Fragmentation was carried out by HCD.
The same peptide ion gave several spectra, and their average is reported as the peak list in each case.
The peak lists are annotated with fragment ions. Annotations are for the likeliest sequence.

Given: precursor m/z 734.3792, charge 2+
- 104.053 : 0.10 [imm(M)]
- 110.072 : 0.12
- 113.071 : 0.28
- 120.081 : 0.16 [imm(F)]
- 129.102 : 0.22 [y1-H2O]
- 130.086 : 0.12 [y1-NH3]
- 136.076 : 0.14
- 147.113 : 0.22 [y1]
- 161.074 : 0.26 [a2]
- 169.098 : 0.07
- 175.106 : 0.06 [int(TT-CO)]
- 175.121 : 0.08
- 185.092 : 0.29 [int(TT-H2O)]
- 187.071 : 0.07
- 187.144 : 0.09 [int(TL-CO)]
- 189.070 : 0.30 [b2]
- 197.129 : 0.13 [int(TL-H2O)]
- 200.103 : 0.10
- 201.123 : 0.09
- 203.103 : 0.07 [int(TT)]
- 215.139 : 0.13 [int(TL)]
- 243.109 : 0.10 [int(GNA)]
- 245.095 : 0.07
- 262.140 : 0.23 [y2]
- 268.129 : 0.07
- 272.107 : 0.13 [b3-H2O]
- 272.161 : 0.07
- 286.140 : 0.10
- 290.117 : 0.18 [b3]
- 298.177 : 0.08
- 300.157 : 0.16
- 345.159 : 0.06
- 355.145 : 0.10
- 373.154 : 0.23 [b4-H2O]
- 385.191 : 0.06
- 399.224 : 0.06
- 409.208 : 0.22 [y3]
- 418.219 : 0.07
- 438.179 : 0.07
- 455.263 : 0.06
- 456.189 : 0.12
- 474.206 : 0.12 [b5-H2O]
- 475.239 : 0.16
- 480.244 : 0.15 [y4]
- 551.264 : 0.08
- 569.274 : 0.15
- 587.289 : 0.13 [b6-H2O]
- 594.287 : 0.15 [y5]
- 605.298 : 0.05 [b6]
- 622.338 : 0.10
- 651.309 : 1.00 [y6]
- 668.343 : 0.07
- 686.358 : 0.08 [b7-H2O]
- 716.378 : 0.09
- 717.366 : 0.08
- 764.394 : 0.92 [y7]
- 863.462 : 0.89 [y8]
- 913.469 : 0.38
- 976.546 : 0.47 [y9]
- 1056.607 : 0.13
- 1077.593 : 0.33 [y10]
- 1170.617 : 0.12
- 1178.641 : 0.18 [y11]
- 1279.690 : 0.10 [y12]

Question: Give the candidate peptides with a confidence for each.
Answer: {"GMTTTLVLGNAFDK": "99%"}

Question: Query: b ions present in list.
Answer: b2, b3 and b6.

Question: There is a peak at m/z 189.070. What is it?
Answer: That peak, m/z 189.070, is b2: the first 2 residues (GM), charge 1+.